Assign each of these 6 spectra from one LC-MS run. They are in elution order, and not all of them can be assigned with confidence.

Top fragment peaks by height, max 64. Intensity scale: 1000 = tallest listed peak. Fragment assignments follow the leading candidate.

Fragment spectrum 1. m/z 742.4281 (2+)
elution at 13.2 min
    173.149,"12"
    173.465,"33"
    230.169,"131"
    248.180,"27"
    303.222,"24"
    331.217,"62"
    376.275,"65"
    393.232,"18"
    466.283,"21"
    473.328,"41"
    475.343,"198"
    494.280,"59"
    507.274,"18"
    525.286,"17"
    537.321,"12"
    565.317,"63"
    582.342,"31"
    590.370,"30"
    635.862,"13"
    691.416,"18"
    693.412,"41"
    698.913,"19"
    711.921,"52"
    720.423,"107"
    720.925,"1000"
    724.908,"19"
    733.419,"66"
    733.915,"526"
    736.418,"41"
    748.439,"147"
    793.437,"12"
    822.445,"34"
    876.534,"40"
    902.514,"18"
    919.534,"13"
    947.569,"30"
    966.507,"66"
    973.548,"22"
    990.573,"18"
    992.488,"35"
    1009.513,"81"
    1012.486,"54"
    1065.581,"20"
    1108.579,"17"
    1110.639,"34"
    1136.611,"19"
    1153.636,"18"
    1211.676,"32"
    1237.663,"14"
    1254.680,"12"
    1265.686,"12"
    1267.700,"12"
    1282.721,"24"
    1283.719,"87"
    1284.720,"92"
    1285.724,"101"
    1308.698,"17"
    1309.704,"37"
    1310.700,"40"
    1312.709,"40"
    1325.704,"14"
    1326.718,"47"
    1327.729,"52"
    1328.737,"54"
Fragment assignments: none made
Possible sequences: unknown

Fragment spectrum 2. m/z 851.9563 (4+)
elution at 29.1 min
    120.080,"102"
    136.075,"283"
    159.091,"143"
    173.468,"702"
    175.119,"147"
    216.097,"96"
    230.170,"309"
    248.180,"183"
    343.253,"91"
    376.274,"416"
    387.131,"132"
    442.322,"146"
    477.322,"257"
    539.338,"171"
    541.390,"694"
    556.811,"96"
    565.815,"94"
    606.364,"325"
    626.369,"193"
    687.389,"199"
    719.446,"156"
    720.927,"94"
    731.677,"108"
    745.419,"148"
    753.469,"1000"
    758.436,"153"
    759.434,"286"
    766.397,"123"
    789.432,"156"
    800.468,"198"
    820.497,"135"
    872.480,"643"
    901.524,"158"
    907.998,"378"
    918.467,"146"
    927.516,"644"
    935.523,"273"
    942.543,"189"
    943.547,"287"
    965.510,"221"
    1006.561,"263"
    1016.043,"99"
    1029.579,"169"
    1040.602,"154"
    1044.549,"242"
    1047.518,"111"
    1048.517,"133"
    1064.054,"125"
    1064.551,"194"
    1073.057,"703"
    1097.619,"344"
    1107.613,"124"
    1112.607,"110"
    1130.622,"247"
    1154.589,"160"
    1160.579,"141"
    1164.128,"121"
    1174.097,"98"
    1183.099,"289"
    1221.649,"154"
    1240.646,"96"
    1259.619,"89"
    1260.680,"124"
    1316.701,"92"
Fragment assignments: none made
Possible sequences: unidentified

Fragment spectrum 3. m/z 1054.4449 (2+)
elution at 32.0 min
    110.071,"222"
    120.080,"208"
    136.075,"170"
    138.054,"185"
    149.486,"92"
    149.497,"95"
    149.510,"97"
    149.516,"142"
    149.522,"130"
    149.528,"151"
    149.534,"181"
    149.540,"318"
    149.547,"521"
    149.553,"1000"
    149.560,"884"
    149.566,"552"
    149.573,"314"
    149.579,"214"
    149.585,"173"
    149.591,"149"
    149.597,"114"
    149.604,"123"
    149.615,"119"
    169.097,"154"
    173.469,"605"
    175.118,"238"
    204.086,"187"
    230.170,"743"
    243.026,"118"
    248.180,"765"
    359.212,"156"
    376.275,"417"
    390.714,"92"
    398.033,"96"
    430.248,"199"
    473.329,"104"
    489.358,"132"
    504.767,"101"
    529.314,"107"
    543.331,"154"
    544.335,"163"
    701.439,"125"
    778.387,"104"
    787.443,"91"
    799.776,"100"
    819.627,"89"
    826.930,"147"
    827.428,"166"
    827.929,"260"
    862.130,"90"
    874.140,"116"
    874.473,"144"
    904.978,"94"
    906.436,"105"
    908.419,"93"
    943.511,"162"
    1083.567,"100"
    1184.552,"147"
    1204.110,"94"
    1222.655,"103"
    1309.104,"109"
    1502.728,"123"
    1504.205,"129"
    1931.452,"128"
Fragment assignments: none made
Possible sequences: unknown

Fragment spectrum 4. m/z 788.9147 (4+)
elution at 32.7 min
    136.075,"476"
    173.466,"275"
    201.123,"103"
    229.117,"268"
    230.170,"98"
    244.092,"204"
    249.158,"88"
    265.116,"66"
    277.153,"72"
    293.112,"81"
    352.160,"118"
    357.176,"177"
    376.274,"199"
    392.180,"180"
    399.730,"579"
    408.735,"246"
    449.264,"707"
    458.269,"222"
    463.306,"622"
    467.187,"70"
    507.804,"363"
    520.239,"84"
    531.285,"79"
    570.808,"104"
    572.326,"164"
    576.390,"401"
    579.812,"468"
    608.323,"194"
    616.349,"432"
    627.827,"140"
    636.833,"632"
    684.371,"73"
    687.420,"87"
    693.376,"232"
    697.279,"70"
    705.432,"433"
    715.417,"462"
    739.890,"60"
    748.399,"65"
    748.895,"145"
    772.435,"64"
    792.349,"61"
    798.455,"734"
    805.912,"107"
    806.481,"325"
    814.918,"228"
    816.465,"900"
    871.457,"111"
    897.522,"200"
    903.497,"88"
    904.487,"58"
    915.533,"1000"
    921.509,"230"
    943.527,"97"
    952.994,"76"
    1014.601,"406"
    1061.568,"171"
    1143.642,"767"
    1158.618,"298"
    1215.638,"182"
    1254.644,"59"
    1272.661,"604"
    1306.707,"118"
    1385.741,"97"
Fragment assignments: none made
Possible sequences: none found

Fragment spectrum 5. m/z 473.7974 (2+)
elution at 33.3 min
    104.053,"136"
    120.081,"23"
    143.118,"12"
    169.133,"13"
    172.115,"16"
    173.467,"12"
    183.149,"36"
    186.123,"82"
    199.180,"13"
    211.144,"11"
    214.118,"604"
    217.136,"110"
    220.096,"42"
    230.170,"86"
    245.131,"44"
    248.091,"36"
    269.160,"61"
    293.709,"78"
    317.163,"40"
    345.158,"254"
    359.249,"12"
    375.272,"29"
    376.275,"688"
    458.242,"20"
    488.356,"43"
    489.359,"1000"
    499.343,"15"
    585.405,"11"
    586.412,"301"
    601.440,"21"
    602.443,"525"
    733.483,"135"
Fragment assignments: none made
Possible sequences: unknown

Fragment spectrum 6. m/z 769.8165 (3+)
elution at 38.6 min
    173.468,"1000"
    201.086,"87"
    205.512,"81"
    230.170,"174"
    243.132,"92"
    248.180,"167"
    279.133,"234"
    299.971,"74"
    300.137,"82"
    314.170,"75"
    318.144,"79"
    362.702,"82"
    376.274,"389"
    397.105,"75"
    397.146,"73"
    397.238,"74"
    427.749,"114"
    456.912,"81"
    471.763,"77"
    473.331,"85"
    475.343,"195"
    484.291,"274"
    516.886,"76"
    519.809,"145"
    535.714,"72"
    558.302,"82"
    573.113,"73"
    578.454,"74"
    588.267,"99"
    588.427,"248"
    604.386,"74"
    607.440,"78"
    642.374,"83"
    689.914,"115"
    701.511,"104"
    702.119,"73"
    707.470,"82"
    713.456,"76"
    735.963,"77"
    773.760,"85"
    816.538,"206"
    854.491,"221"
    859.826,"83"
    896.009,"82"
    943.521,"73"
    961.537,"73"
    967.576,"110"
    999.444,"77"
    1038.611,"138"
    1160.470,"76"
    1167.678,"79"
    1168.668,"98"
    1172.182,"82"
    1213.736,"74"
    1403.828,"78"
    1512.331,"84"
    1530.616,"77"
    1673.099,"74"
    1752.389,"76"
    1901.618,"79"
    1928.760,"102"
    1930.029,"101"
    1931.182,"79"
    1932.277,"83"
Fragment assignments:
y1 +K[TMT6plex]	376.274
y2 +V	475.343
y3 +L	588.427
y4 +I	701.511
y5 +D	816.538
b6	854.491
b7 +L	967.576
b8 +A	1038.611
cleaved tag	230.170
Possible sequences:
#1 [TMT6plex]-NPNVSLLALNLLDILVK[TMT6plex] [99%]
Calculated mass: 2306.4343 Da
Error: -2.9 ppm
Residues the ladder does not order: N1-L6, L9-L12

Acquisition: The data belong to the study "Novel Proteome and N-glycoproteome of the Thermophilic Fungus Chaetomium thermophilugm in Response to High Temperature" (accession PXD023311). The analysed material came from Thermochaetoides thermophila. Recorded for this sample: strain: CGMCC 3.17990; material: mycelium; medium: CCM medium; time: 3 days growth; temperature: 30, 50 and 55 °C mixed in one TMT set; fraction: 17. The proteins underwent trypsin digestion. The mass spectrometer used was Q Exactive Plus, with HCD as the fragmentation method.